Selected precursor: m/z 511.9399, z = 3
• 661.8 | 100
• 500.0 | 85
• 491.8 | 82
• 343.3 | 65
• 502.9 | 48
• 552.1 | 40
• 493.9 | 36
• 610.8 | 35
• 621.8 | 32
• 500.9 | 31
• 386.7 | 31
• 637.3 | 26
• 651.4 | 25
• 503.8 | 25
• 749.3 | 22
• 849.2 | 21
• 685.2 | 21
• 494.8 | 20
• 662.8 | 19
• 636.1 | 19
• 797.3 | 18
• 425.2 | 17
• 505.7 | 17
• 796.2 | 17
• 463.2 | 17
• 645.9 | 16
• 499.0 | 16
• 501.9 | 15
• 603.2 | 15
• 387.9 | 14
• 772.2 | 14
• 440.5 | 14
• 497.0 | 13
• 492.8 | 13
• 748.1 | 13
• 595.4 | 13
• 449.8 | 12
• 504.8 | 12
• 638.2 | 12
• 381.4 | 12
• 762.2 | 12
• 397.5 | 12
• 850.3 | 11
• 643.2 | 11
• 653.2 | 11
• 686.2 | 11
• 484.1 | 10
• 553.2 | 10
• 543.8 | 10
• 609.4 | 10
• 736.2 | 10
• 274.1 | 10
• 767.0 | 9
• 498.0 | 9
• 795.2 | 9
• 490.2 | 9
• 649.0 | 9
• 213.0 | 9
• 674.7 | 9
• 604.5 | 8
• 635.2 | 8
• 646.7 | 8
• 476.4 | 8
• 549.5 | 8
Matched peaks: 685.2 = y7; 343.3 = y7 2+; 772.2 = y8; 386.7 = y8 2+; 491.8 = y10 2+; 552.1 = b4; 762.2 = b6; 849.2 = b7; 425.2 = b7 2+; 609.4 = b11 2+; 553.2 = b4 isotope; 686.2 = y7 isotope; 850.3 = b7 isotope
Best candidate: FYLQPLSPAEAAAR, high
Theoretical neutral mass: 1532.7987 Da | Error: -0.6 ppm | Explained intensity: 26% | Bonds covered: 4 of 13 | Organism: Ceratopteris richardii | Residues the ladder does not order: F1-Q4, P5-L6, P8-A11, A12-R14

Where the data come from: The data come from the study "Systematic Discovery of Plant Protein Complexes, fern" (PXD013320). Derived from Ceratopteris richardii. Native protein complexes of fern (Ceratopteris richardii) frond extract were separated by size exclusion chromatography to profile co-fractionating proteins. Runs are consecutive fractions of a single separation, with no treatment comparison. Recorded for this sample: run type: fraction series; material: frond extract; extract: native extract, size exclusion chromatography. enzyme=trypsin. The instrument was Orbitrap Fusion. Fragment tolerance: 0.5 m/z.